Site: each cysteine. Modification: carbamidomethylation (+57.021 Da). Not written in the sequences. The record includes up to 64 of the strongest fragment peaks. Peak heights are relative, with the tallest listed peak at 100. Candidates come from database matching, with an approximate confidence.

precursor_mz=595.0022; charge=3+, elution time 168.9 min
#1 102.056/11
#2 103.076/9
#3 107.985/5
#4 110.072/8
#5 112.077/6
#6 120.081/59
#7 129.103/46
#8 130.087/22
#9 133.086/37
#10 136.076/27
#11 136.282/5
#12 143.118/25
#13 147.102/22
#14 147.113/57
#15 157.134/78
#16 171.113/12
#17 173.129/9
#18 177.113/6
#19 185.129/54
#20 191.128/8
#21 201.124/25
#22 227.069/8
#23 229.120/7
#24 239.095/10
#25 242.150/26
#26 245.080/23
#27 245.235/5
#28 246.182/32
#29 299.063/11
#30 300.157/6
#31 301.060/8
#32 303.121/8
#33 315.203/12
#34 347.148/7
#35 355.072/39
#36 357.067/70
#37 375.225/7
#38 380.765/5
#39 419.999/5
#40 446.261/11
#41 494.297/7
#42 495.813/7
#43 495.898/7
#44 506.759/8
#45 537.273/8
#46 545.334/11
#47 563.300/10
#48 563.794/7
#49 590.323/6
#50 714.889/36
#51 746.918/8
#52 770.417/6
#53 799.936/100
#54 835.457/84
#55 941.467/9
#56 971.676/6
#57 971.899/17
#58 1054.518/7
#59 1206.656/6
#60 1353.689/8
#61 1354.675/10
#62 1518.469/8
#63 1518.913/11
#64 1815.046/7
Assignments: 147.113 y1+ +K, 246.182 y2+ +V, 375.225 y3+ +E, 446.261 y4+ +A, 545.334 y5+ +V, 714.889 y12++, 799.936 y14++ +GL, 835.457 y15++ +A, 185.129 b2+ +LA, 242.150 b3+ +G, 563.300 b10++, 129.103 y1-H2O+, 130.087 y1-NH3+, 157.134 a2+, 143.118 GL-CO internal, 171.113 GL internal, 201.124 EV-CO internal, 229.120 EV internal, 300.157 DAI internal, 102.056 immonium E
Leading candidate: LAGLNQRWDAIVAEVK
Match confidence: 0.99
Molecular formula: C80H131N23O23 | Explained intensity: 54% | Cleavages seen: 10 of 15 | Species: Homo sapiens | Order not shown by the fragments: N5-A10

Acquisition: The sample was sourced from Homo sapiens. Sample details: method: Q Exactive, LC-MS/MS. Enzymatic digestion was performed using trypsin. Fragmentation method: HCD.